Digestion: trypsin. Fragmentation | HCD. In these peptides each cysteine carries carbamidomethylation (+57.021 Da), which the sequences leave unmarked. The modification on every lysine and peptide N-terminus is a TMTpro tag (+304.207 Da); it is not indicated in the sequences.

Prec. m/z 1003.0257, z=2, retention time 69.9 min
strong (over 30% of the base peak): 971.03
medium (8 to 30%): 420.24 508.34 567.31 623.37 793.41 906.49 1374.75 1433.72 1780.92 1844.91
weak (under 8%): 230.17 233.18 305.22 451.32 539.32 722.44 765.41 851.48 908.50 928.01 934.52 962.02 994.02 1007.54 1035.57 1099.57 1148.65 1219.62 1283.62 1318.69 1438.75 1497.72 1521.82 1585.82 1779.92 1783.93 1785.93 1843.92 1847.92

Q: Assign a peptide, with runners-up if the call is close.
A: DFPELTM[+15.9949]EVDGK
Est. probability: 0.99
Not ruled out: none

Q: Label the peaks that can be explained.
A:
ion	m/z
y1+	451.32
y2+	508.34
y3+	623.37
y4+	722.44
y5+	851.48
y7+	1099.57
y10+	1438.75
y11+	1585.82
b1+	420.24
b2+	567.31
b4+	793.41
b5+	906.49
b6+	1007.54
b8+	1283.62
b10+	1497.72
y6-CH4SO+	934.52
y7-CH4SO+	1035.57
y8-CH4SO+	1148.65
y10-CH4SO+	1374.75
y11-CH4SO+	1521.82
b8-CH4SO+	1219.62
b9-CH4SO+	1318.69
b10-CH4SO+	1433.72
a2+	539.32
a4+	765.41
precursor-CH4SO++	971.03
precursor-H2O++	994.02
tag ion	305.22

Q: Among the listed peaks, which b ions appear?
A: b1, b2, b4, b5, b6, b8 and b10.